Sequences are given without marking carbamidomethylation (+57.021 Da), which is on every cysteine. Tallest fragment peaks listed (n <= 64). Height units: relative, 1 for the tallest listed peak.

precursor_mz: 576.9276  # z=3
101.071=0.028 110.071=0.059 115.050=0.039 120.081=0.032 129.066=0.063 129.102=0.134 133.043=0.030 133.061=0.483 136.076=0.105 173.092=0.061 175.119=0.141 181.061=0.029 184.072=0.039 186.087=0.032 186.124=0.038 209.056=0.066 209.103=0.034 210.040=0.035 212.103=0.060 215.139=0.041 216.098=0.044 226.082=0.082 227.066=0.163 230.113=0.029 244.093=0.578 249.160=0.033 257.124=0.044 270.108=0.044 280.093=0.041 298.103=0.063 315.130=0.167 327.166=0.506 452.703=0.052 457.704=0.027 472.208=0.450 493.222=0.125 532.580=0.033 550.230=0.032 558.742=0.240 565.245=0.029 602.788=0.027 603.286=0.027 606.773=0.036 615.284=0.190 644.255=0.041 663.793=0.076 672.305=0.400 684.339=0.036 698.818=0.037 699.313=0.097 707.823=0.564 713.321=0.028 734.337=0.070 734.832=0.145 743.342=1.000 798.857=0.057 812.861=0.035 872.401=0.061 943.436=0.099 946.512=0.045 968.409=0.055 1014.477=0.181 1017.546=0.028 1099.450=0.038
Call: DQAANLMANRGDHCR
Reliability: very high, 99%
Next best: none
Mods: only the fixed ones | Error: +1.7 ppm | Explained intensity: 66% | Bond coverage: 10 of 14 | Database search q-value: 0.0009 | Observed mass: 1727.761 Da
Peak assignments:
immonium Q 101.071
immonium H 110.071
immonium C(cam) 133.043
y1+ 175.119
AN internal 186.087
a2+ 216.098
b2-H2O+ 226.082
b2-NH3+ 227.066
b2+ 244.093
AAN internal 257.124
b3-NH3+ 298.103
b3+ 315.130
y7++ 457.704
y3+ 472.208
y8++ 493.222
y9-NH3++ 550.230
y9++ 558.742
y10-NH3++ 606.773
y10++ 615.284
y5+ 644.255
y11-NH3++ 663.793
y11++ 672.305
y12-H2O++ 698.818
y12-NH3++ 699.313
y12++ 707.823
y13-H2O++ 734.337
y13-NH3++ 734.832
y13++ 743.342
y14-NH3++ 798.857
y8-NH3+ 968.409
y9-NH3+ 1099.450

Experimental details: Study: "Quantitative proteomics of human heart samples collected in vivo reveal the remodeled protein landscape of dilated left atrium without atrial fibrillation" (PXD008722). The biological source of the sample is Homo sapiens. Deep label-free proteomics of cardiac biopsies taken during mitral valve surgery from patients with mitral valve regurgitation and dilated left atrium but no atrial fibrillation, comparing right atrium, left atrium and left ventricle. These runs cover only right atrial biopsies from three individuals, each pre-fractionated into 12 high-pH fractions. Cleaved with trypsin. Instrument and fragmentation method: Q Exactive, HCD.